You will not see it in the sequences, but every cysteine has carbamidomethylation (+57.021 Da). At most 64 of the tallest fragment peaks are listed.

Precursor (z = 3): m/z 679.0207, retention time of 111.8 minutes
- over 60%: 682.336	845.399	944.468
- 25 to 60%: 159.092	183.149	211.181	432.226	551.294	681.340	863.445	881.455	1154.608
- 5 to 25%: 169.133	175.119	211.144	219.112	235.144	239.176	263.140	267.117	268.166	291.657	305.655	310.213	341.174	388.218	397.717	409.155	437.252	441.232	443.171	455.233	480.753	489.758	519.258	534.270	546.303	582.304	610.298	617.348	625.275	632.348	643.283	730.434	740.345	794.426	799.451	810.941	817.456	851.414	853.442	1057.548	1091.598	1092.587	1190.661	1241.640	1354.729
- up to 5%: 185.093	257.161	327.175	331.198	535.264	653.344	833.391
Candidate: [Delta:H(2)C(2)]-IVSM[Oxidation]HALSPIVYMNYVR, probability 0.65
Measured neutral mass: 2034.040 Da
Assignments:
mz,ion
175.12,y1
183.15,int(PI-CO)
185.09,int(SP)
211.14,int(PI)
211.18,a2
235.14,int(VY-CO)
239.18,b2
257.16,y2-NH3
263.14,int(VY)
305.66,b5²⁺
310.21,int(PIV)
341.17,b6²⁺
397.72,b7²⁺
409.16,int(YMN)
432.23,b8-H2O²⁺
437.25,y3
441.23,b8²⁺
443.17,int(SM[Oxidation]HA)
455.23,b4-H2O
480.75,b9-H2O²⁺
489.76,b9²⁺
534.27,y4-NH3
546.30,b10²⁺
551.29,y4
582.30,a5
610.30,b5
653.34,a6
681.34,b6
682.34,y5
794.43,b7
817.46,b8-CH4SO
845.40,y6
863.45,b8-H2O
881.46,b8
944.47,y7
1057.55,y8
1091.60,b10
1154.61,y9
1190.66,b11
1241.64,y10
1354.73,y11

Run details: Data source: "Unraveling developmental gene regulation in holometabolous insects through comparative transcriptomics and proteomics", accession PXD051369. This one is from Bombyx mori. Cryo-milled whole animals lysed in LDS/DTT, short NuPAGE gel run, in-gel trypsin digestion, C18 StageTips; 50 cm C18 nanoLC, Orbitrap Exploris 480, positive mode, top-20 DDA; MaxQuant LFQ. Experimental condition: material: whole animal; time: egg, freshly laid (white); stage: egg. Peptides were produced with trypsin as the protease. Spectra were acquired by HCD fragmentation; the instrument was Orbitrap Exploris 480.